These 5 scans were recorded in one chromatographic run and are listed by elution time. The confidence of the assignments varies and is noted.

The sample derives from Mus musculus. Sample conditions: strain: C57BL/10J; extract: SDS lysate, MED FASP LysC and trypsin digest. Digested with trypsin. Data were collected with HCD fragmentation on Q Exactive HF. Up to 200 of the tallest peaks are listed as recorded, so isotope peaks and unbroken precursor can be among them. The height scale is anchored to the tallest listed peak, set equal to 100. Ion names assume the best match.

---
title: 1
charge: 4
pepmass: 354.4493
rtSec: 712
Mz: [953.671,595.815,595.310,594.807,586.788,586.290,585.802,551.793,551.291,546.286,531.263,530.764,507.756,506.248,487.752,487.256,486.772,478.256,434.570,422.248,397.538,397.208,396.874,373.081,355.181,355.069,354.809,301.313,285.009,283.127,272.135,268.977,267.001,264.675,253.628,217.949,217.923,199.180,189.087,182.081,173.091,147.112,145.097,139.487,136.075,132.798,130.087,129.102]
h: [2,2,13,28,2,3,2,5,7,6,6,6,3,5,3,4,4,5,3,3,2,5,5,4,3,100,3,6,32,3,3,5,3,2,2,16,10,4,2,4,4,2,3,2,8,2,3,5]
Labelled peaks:
ion	m/z
y1-H2O	129.102
y1-NH3	130.087
y1	147.112
a2	199.180
y10+++	396.874
y10+++ M+1	397.208
y10+++ M+2	397.538
y7++	422.248
y11+++	434.570
y8-NH3++	478.256
y8++	486.772
y9++	551.291
y9++ M+1	551.793
y10-H2O++	585.802
y10-NH3++	586.290
y10-NH3++ M+1	586.788
y10++	594.807
y10++ M+1	595.310
y10++ M+2	595.815
Suggested sequence: ILSEEGRRQQAK
Conf.: confident
Not ruled out: -
Mods: none | Explained intensity: 29% | Order not fixed by the main ion series: G6-A11

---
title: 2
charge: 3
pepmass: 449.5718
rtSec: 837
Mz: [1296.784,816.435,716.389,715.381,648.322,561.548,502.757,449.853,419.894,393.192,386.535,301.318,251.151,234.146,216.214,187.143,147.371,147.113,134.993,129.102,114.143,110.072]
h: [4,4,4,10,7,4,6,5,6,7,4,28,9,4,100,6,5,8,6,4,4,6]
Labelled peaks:
ion	m/z
y1-H2O	129.102
y1	147.113
y2	234.146
y9++	502.757
y6	715.381
y6 M+1	716.389
y7	816.435
Suggested sequence: AGTITSTPNRNSK
Conf.: probable
Not ruled out: -
Mods: none | Explained intensity: 17% | Order not fixed by the main ion series: A1-I4, T5-S6, P8-N11

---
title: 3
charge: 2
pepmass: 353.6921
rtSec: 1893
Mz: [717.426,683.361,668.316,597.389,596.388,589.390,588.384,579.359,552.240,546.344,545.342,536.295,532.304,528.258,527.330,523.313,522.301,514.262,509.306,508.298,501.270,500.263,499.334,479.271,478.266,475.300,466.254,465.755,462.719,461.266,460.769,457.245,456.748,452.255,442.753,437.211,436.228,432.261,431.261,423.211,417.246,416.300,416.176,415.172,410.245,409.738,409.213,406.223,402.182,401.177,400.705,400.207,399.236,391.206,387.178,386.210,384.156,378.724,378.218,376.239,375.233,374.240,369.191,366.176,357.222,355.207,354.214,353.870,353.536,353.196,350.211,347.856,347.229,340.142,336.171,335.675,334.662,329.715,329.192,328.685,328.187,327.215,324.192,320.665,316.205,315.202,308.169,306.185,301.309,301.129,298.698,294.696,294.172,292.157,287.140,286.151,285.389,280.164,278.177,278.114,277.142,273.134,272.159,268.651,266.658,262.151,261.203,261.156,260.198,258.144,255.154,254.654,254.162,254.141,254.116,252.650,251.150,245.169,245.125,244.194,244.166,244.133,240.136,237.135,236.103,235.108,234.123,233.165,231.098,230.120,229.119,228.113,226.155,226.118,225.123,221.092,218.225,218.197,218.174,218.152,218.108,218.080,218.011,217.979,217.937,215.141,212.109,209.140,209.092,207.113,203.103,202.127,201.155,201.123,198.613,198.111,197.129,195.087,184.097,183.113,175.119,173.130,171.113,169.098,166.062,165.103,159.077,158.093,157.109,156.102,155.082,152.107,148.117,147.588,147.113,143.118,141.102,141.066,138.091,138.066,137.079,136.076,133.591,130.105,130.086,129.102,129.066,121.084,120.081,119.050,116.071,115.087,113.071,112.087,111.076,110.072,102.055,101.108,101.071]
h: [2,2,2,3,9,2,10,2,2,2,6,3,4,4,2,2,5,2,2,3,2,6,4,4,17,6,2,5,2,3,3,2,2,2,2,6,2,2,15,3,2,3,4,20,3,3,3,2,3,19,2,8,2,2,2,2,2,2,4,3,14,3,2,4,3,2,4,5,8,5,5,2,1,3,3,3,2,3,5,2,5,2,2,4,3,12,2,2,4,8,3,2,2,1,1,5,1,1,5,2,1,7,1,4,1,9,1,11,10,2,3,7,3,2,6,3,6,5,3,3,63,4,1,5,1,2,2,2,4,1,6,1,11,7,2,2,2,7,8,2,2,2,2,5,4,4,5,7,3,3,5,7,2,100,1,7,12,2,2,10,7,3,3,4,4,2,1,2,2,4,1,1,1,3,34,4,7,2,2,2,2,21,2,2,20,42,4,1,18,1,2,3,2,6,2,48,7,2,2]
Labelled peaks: nothing assigned
Suggested sequence: unidentified
Seems to contain ions of: HRELFLSR (3+, m/z 353.20): y1 175.119, y2 262.151, y3 375.233, b3 423.211, y4 522.301, b4 536.295, b5 683.361

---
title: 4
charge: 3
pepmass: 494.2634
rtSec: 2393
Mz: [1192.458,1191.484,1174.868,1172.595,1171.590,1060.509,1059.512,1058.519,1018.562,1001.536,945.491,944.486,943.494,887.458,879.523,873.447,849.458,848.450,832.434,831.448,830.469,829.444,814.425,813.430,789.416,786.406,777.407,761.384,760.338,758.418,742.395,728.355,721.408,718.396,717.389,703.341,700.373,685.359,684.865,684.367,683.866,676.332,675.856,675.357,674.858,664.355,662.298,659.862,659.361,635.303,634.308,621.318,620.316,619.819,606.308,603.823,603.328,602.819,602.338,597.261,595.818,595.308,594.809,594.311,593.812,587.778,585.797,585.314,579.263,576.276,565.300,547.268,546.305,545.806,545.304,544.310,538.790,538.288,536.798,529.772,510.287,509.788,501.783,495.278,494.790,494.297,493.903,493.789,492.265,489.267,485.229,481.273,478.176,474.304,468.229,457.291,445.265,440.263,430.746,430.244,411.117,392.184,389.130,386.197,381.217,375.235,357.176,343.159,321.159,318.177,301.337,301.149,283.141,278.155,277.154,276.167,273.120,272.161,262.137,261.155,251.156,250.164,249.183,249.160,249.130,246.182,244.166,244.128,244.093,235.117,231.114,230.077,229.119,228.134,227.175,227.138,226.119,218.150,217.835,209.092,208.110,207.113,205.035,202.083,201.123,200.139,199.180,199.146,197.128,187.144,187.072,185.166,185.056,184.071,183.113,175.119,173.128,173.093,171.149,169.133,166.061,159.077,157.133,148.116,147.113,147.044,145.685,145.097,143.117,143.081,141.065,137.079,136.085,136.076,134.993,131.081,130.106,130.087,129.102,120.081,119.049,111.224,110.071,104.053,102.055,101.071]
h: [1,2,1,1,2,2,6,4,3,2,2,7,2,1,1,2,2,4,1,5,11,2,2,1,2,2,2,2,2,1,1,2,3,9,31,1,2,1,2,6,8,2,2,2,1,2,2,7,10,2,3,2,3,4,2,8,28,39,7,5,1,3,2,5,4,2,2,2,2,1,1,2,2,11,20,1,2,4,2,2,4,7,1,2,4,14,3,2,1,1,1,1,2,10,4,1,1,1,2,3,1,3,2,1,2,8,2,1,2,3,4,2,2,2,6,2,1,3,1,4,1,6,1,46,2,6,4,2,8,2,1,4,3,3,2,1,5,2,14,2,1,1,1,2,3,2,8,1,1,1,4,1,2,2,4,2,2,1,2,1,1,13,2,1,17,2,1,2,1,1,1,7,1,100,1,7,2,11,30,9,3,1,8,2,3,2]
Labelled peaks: nothing assigned
Suggested sequence: unidentified

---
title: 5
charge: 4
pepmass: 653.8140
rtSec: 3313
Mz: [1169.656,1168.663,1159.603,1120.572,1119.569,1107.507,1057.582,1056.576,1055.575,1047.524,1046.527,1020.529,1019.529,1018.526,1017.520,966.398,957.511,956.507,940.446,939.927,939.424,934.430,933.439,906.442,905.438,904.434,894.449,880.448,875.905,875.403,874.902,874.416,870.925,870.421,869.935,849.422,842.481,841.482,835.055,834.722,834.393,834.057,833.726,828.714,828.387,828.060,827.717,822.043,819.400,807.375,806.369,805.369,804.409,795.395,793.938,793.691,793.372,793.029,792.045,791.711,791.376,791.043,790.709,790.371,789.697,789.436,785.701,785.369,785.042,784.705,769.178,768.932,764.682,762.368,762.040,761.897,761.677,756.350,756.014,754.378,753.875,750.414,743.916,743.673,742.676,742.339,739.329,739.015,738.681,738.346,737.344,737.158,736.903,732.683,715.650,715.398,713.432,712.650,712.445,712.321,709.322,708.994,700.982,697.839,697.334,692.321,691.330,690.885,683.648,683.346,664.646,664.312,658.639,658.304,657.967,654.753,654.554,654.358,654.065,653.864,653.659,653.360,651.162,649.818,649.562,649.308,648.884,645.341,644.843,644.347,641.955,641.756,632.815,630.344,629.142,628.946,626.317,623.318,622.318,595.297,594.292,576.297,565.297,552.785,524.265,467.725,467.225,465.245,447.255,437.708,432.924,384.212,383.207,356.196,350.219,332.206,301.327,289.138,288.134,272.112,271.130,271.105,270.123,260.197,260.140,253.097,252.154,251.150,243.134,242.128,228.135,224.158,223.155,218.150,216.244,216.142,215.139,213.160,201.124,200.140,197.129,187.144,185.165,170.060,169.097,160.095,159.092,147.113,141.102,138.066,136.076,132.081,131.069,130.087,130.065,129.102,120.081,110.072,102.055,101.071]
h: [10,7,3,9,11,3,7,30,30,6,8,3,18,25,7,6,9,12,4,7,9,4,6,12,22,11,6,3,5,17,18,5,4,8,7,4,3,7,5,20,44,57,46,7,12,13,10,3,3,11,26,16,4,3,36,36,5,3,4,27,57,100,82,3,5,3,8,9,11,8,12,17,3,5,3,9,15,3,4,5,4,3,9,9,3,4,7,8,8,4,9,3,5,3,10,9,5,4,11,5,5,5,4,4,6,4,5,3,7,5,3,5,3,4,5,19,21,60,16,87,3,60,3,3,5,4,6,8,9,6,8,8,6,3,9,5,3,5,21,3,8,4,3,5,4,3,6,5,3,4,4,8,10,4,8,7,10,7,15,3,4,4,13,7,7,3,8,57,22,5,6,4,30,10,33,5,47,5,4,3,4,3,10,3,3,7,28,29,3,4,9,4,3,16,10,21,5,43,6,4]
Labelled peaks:
ion	m/z
imm. E	102.055
imm. H	110.072
imm. F	120.081
y1-H2O	129.102
y1-NH3	130.087
imm. Y	136.076
y1	147.113
y2-H2O	200.140
y2-NH3	201.124
a2	215.139
a2 M+1	216.142
y2	218.150
b2	243.134
y8++	437.708
y5	565.297
y6	622.318
y6 M+1	623.318
precursor-H2O++++	649.308
precursor-NH3++++	649.562
precursor-NH3++++ M+1	649.818
b17+++	664.312
b17+++ M+1	664.646
y19+++	732.683
y7	737.344
y7 M+1	738.346
b13++	753.875
b13++ M+1	754.378
y21+++	790.709
y21+++ M+1	791.043
y21+++ M+2	791.376
y21+++ M+3	791.711
b14-H2O++	795.395
b14++	804.409
y14++	806.369
y22+++	833.726
y22+++ M+1	834.057
y22+++ M+2	834.393
y22+++ M+3	834.722
b15++	869.935
b8-H2O	870.421
y8	874.416
b20-H2O++	1107.507
Suggested sequence: LESSVSERISRFDTMHDGPSYAK
Conf.: probable
Not ruled out: -
Mods: none | Explained intensity: 34% | Order not fixed by the main ion series: V5-I9, S10-D13, P19-Y21
Probable co-eluting peptide: HLVDEPQNLIK (2+, m/z 653.36): b2 251.150, y2 260.197, b3 350.219, b4 465.245, b5 594.292, b7 819.400, y7 841.482, b8 933.439, y8 956.507, b9 1046.527, y9 1055.575, b10 1159.603, y10 1168.663